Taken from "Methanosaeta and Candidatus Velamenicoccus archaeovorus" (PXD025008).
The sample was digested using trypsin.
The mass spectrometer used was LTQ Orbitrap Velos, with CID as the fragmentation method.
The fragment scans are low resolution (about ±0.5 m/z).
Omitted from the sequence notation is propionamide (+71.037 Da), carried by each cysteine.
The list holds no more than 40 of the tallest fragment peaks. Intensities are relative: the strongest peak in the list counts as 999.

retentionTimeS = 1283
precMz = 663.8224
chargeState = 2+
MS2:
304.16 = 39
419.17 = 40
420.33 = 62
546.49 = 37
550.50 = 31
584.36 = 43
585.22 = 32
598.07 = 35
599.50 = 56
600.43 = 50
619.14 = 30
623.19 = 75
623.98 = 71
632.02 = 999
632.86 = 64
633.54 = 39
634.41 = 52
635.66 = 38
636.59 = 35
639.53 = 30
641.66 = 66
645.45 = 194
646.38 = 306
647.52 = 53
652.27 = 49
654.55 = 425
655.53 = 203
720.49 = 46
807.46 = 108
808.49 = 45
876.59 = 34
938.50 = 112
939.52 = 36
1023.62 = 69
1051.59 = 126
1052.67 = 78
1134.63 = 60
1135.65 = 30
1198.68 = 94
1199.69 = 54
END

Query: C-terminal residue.
Arginine, i.e. R.

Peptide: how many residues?
Length: 11 residues.

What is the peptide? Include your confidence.
1) KM(ox)IMSSSLEER (confidence 98%)

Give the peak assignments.
y2 at 304.16 | y4 at 546.49 | y5 at 633.54 | y6 at 720.49 | y7 at 807.46 | y8 at 938.50 | y9 at 1051.59 | y10 at 1198.68 | b9 at 1023.62 | b8-H2O at 876.59 | b10-H2O at 1134.63 | p-H2O++ at 654.55 | y7 isotope at 808.49 | y8 isotope at 939.52 | y9 isotope at 1052.67 | y10 isotope at 1199.69